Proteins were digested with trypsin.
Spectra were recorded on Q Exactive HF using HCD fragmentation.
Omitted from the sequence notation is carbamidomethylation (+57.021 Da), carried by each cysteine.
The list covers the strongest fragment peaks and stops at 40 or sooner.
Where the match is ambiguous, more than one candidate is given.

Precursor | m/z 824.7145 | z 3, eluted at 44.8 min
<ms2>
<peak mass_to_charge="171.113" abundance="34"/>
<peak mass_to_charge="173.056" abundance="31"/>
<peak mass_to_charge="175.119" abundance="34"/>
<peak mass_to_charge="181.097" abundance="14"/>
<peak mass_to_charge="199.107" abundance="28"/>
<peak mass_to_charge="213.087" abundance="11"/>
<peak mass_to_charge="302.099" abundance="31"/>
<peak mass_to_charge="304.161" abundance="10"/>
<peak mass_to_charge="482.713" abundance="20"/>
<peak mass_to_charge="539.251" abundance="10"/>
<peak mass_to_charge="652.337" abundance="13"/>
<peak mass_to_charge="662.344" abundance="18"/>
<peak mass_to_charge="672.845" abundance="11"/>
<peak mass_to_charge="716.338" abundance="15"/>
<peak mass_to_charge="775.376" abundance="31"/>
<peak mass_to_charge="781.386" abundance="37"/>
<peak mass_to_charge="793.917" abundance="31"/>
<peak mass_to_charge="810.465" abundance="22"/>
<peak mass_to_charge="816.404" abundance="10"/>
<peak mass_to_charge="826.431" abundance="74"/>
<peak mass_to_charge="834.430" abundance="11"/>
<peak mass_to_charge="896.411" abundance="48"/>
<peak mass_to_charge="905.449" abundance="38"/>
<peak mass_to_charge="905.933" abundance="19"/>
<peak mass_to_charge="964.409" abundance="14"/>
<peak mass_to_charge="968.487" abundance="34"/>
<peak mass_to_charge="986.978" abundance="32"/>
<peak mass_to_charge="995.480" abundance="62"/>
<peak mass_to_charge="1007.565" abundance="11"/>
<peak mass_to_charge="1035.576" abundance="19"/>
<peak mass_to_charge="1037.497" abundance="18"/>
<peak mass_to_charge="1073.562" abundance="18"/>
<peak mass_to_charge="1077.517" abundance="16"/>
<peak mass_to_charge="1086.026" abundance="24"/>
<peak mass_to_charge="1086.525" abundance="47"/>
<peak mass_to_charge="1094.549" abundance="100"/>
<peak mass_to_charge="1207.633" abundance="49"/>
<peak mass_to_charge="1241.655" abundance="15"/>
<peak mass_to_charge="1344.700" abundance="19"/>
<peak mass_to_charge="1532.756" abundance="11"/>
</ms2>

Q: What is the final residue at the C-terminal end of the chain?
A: Arginine, symbol R.

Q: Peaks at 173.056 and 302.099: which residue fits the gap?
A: Spacing 129.043 -> glutamate (E), residue mass 129.043.

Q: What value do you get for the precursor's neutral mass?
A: The m/z less the proton mass (1.00728), all multiplied by 3, is 2471.122 Da.

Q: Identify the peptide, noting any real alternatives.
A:
  N(deam)GEPTYGGYSTHIVVDENYTVR 0.95

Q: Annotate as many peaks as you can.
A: 171.113 internal-PT-CO | 173.056 b2 | 175.119 y1 | 181.097 internal-PT-H2O | 199.107 internal-PT | 302.099 b3 | 652.337 y5 | 672.845 y11^2 | 781.386 y6 | 896.411 y7 | 905.449 y16^2 | 986.978 y17^2 | 995.480 y8 | 1037.497 y18^2 | 1077.517 y9-NH3 | 1086.026 y19^2 | 1086.525 y19^2 13C | 1094.549 y9 | 1207.633 y10 | 1344.700 y11

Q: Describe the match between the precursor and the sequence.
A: The error is -1.0 ppm, given a calculated m/z of 824.7153.